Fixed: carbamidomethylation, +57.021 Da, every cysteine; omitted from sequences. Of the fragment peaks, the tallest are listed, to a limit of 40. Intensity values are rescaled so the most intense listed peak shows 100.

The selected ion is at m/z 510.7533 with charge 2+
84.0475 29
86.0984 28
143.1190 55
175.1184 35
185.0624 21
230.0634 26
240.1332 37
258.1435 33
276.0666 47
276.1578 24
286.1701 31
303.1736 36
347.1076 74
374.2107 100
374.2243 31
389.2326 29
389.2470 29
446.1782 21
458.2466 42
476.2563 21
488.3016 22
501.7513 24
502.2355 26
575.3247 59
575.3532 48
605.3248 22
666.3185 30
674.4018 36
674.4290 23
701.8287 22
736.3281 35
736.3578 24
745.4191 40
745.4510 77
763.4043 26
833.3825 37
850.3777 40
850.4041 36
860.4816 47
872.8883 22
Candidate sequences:
* CDAVSVLEK (confident, 99%)
Molecular formula: C42H73N11O16S
Calculated monoisotopic mass: 1019.4957 Da
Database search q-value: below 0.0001
From protein: Cytoplasmic dynein 1 light intermediate chain 2 (DYNC1LI2, O43237)
Position in protein: 234-242
Stretches of unproven order: E8-K9
Labelled peaks:
m/z 86.10: imm. L/I
m/z 258.14: y2-H2O
m/z 276.07: b2
m/z 276.16: y2
m/z 347.11: b3
m/z 389.23: y3
m/z 446.18: b4
m/z 488.30: y4
m/z 501.75: precursor-H2O^2
m/z 502.24: precursor-NH3^2
m/z 575.35: y5
m/z 674.40: y6
m/z 745.45: y7
m/z 860.48: y8

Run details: The sample material stems from Homo sapiens. Experimental condition: strain: 414C2 induced pluripotent stem cell line; material: cells. The proteins had been digested by trypsin. Acquisition instrument: TripleTOF 5600.